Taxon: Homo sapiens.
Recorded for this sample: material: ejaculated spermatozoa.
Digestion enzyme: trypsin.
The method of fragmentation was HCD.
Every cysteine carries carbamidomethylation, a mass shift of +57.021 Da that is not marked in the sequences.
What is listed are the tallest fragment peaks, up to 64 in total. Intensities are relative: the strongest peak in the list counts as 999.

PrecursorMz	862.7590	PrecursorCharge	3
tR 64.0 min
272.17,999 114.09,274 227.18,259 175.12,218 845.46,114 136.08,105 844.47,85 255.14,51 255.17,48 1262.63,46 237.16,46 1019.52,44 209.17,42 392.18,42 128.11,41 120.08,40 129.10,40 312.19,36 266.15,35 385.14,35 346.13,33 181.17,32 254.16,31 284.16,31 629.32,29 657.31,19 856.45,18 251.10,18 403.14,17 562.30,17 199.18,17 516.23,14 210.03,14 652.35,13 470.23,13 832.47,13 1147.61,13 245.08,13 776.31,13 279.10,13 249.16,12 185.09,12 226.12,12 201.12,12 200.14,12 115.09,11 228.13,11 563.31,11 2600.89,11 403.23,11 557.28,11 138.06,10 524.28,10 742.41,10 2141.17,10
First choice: (ac)-VLGTEDLYDYIDKYNIELDPR (prob. 0.99)
Formula: C117H176N26O40; Theoretical neutral mass: 2585.2537 Da; Precursor error: +0.6 ppm; Cleavages seen: 11 of 20; Taxon: Homo sapiens; Order taken from the database: V1-L2, T4-D6, L7-I11, E17-D19
Ion assignments:
m/z 272.17: y2
m/z 114.09: a1
m/z 227.18: a2
m/z 175.12: y1
m/z 136.08: Y immonium
m/z 255.14: y2-NH3
m/z 255.17: b2
m/z 1262.63: y10
m/z 237.16: b2-H2O
m/z 1019.52: y8
m/z 392.18: int. DLY
m/z 312.19: b3
m/z 346.13: int. TED
m/z 254.16: y2-H2O
m/z 629.32: y5
m/z 657.31: b6
m/z 856.45: y7
m/z 251.10: int. YD-CO
m/z 403.14: int. GTED
m/z 1147.61: y9
m/z 245.08: int. ED
m/z 279.10: int. YD
m/z 200.14: int. NI-CO
m/z 228.13: int. NI
m/z 524.28: b5-H2O
m/z 742.41: y6